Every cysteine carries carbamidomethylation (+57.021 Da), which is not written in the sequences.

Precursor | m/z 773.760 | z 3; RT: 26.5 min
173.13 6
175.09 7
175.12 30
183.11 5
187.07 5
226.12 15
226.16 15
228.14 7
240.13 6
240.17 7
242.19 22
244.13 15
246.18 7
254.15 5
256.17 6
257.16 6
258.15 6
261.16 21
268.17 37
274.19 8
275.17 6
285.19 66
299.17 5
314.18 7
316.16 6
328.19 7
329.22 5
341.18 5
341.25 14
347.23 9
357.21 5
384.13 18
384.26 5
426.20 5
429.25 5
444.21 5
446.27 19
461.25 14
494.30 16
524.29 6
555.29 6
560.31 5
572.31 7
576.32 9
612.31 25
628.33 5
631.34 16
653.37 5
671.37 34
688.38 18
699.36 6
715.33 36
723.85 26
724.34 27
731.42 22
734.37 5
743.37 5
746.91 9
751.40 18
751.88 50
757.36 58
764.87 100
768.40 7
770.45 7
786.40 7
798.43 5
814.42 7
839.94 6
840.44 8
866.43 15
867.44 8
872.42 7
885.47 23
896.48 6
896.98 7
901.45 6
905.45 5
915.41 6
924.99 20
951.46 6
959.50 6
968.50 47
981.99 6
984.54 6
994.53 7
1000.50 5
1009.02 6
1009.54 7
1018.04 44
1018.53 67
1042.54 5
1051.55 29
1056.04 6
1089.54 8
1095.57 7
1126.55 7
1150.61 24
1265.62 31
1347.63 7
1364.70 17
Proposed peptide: (carb)-IKVSGLGEKVDVGKDQEFTVK
ID confidence: very high, 98%
Mods: carbamylation on the N-terminus | Formula: C102H171N27O34 | Share of listed intensity explained: 37% | Cleavages seen: 15 of 20 | Observed mass: 2318.258 Da | Stretches of unproven order: I1-K2, G7-E8, V10-D11, Q16-E17, V20-K21
Assignments: 1018.53 -> y19^2 13C; 285.19 -> b2; 968.50 -> y18^2; 1018.04 -> y19^2; 268.17 -> b2-NH3; 1051.55 -> y9; 1150.61 -> y10; 924.99 -> y17^2; 751.40 -> y6; 1364.70 -> y12; 494.30 -> y4; 244.13 -> VSG internal; 866.43 -> y7; 226.12 -> VSG-H2O internal; 347.23 -> y3; 746.91 -> y13^2; 840.44 -> b16-NH3^2; 994.53 -> y8; 246.18 -> y2; 228.14 -> GLG internal; 896.98 -> y16^2 13C; 240.13 -> SGL-H2O internal; 839.94 -> y15^2; 959.50 -> y18-H2O^2; 896.48 -> y16^2; 258.15 -> SGL internal; 357.21 -> EKV internal; 329.22 -> y3-H2O; 734.37 -> y6-NH3; 384.26 -> b3

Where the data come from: Sample: Homo sapiens. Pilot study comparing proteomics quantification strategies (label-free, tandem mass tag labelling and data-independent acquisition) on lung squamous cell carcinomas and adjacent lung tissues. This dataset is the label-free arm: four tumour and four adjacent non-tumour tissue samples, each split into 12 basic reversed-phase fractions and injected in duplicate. The sample: material: lung tissue; clinical group: lung squamous cell carcinoma tumor; method: label-free LC-MS/MS, Q Exactive, basic reversed-phase fractionation; fraction: bRPLC fraction 06. Proteins were subjected to digestion with trypsin. Fragmentation type: HCD.